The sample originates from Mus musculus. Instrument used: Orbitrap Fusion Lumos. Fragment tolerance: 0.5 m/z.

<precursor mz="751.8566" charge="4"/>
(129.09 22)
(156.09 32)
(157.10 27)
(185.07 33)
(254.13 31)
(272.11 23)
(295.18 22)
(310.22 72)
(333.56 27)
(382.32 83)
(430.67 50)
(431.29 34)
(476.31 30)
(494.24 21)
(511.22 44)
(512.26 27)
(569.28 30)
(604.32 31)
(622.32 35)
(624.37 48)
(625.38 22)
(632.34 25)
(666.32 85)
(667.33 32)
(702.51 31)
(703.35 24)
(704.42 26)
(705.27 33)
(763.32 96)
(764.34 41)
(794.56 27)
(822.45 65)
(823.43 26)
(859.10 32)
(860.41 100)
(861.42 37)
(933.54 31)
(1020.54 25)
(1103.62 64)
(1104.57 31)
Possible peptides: no peptide assigned
Precursor neutral mass: 3003.397 Da